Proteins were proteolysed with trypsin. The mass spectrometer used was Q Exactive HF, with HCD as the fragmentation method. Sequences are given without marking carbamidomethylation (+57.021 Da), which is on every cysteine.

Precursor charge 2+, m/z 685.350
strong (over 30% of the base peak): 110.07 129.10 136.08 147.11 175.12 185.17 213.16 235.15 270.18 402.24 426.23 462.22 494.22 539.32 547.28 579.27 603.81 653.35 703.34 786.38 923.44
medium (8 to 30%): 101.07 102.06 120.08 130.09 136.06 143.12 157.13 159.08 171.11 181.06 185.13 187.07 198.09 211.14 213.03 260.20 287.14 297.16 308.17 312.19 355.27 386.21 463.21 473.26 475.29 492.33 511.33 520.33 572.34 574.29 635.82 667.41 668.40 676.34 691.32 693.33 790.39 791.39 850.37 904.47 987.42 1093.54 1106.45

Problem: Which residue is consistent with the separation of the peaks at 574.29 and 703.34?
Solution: A residue mass of 129.04, that of glutamate (E), matches the observed gap of 129.05.

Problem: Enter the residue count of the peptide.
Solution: 13 residues.

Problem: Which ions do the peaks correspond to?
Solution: y1 = 175.12, y4 = 386.21, y6 = 574.29, y7 = 703.34, y8 = 850.37, y9 = 987.42, y9 2+ = 494.22, y11 2+ = 579.27, y12 2+ = 635.82, b2 = 213.16, b3 = 270.18, b5 = 520.33, y8-CH4SO = 786.38, y9-CH4SO = 923.44, y9-CH4SO 2+ = 462.22, y11-CH4SO = 1093.54, y11-CH4SO 2+ = 547.28, y12-CH4SO 2+ = 603.81, a2 = 185.17, a5 = 492.33, prec-CH4SO 2+ = 653.35, prec-H2O 2+ = 676.34, int GIH = 308.17, imm. E = 102.06, imm. H = 110.07

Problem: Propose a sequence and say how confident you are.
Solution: VLGIHM[Oxidation]ETSGPGR
Conf.: confident, 99%
Alternative assignments: none

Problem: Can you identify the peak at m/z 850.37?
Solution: The annotation at m/z 850.37 is y8, which stands for the last 8 residues (METSGPGR), charge 1+.

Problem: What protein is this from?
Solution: DNA replication licensing factor mcm-5 (mcm-5, Q21902, Caenorhabditis elegans), residues 295 to 307.

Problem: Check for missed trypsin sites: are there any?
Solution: Zero.